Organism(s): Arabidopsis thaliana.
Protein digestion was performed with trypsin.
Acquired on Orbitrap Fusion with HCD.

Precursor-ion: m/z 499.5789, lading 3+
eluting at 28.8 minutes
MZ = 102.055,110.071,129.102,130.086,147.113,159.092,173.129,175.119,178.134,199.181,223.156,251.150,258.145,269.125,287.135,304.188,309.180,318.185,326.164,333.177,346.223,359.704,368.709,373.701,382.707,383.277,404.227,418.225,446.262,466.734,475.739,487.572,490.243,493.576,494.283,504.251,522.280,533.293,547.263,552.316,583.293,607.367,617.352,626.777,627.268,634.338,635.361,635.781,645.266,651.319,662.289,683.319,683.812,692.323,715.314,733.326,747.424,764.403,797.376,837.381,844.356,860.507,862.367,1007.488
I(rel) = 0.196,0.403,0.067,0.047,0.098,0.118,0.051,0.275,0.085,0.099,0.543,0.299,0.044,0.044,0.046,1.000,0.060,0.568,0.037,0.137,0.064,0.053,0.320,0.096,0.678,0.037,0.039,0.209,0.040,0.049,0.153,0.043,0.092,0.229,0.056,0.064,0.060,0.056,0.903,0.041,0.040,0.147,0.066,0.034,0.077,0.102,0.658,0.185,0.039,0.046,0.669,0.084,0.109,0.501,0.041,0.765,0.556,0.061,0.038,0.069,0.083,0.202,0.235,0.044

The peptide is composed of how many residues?
12 residues in total.

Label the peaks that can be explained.
| m/z | ion |
|---|---|
| 175.119 | y1 |
| 490.243 | y3 |
| 547.263 | y4 |
| 662.289 | y5 |
| 733.326 | y6 |
| 862.367 | y7 |
| 635.781 | y10++ |
| 692.323 | y11++ |
| 383.277 | b3 |
| 635.361 | b5 |
| 318.185 | b5++ |
| 764.403 | b6 |
| 382.707 | b6++ |
| 418.225 | b7++ |
| 475.739 | b8++ |
| 1007.488 | b9 |
| 504.251 | b9++ |
| 287.135 | y2-NH3 |
| 645.266 | y5-NH3 |
| 715.314 | y6-H2O |
| 844.356 | y7-H2O |
| 626.777 | y10-H2O++ |
| 627.268 | y10-NH3++ |
| 683.319 | y11-H2O++ |
| 683.812 | y11-NH3++ |
| 617.352 | b5-H2O |
| 309.180 | b5-H2O++ |
| 373.701 | b6-H2O++ |
| 466.734 | b8-H2O++ |
| 199.181 | a2 |
| 607.367 | a5 |
| 493.576 | precursor-H2O+++ |
| 522.280 | LRDH internal |
| 102.055 | imm E |
| 110.071 | imm H |
| 159.092 | imm W |

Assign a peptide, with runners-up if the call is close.
ILRDHEADGWER (99%)
Probably co-isolated: HILTSIGEK, charge 2, m/z 499.29; its peaks: y1 147.113, b2 251.150, y3 333.177, y4 446.262, y5 533.293, b5 552.316, y6 634.338, y7 747.424, y8 860.507